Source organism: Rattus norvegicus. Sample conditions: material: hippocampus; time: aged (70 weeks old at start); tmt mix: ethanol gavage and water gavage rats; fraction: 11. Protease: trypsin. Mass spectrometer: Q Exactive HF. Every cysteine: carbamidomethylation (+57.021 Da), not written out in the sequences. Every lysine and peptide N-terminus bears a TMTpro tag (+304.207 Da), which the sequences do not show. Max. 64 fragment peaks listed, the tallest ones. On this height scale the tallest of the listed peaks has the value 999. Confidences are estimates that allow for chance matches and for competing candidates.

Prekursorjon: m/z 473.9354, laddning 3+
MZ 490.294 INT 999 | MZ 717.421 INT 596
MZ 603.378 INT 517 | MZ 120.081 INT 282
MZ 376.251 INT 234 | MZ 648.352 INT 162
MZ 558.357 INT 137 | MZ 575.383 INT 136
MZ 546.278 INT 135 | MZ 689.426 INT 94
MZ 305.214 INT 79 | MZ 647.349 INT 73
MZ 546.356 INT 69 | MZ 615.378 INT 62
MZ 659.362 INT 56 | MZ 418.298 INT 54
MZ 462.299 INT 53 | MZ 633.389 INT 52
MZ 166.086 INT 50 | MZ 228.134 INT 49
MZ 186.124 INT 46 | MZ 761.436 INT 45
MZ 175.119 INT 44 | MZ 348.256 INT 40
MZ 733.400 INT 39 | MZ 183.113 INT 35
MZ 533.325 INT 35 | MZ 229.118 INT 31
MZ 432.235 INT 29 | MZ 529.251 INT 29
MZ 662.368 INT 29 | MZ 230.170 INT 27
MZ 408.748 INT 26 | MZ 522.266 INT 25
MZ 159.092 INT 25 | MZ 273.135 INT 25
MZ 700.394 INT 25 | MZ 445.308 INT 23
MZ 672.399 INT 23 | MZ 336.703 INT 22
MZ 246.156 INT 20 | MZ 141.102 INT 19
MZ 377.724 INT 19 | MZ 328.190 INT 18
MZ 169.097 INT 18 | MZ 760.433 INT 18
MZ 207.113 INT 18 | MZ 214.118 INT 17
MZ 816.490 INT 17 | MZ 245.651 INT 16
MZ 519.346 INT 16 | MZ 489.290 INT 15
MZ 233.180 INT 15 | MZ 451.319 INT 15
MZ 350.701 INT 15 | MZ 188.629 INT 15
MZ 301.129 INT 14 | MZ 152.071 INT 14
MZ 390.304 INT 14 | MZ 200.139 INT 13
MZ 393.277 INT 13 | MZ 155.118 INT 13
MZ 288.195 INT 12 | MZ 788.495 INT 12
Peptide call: LDDLINWAR
How sure: good
Modified residues: only the fixed ones
Elemental formula: C58[13C]7H103N15[15N]2O18
Theoretical neutral mass: 1418.7843 Da
Precursor mass error: +0.1 ppm
Explained intensity: 15%
Backbone bonds with an ion: 8 of 8
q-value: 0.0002
Protein match: NADH dehydrogenase [ubiquinone] iron-sulfur protein 7, mitochondrial (Ndufs7, F7ELE5)
Species: Rattus norvegicus
Assignments: imm W (159.09), y1 (175.12), y2 (246.16), intact tag (305.21), a1 (390.30), b1 (418.30), y3 (432.24), y4-NH3 (529.25), b2 (533.33), y4 (546.28), b3 (648.35), y5 (659.36), b4 (761.44)